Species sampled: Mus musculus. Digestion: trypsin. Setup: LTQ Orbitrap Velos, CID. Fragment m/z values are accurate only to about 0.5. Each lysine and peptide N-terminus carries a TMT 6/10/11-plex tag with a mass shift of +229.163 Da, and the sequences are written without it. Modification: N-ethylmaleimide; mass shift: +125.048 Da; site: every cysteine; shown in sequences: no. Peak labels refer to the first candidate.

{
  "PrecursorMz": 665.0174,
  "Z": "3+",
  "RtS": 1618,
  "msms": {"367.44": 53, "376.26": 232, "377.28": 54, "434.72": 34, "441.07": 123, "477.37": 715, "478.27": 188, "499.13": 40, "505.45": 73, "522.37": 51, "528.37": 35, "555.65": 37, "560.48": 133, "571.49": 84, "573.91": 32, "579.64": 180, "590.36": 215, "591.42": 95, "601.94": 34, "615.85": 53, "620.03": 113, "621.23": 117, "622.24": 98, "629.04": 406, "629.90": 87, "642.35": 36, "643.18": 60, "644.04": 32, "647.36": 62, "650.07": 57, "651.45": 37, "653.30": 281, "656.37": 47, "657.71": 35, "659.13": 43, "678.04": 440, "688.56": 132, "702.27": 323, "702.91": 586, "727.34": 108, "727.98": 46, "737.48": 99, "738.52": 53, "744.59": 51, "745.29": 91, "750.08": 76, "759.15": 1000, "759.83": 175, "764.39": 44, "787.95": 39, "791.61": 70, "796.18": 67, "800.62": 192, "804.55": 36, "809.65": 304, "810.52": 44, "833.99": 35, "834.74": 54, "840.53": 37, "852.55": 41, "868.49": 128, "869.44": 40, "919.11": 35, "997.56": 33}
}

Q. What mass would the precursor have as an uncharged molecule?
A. The expression (m/z − 1.00728) × 3 evaluates to 1992.030 Da.

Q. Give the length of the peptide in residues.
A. 14 residues long.

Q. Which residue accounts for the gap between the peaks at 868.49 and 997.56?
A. The observed gap, 129.07, agrees with the residue mass of glutamate (E), 129.04.

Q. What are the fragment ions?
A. y1 = 376.26; y2 = 477.37; y3 = 590.36; y4 = 737.48; y5 = 852.55; y9^2 = 621.23; b6 = 868.49; b7 = 997.56; b9^2 = 571.49; b10^2 = 629.04; b11^2 = 702.27; b12^2 = 759.15; b13^2 = 809.65; b10-H2O^2 = 620.03; b13-H2O^2 = 800.62; y2 isotope = 478.27; y3 isotope = 591.42; y4 isotope = 738.52; b6 isotope = 869.44

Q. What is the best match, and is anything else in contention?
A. HSLEGDEGSDFITK (confidence 99%)

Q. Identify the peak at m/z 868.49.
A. m/z 868.49, ion b6, the first 6 residues (HSLEGD), charge 1+.

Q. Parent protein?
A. Gamma-taxilin (Txlng, Q8BHN1), residues 78 to 91.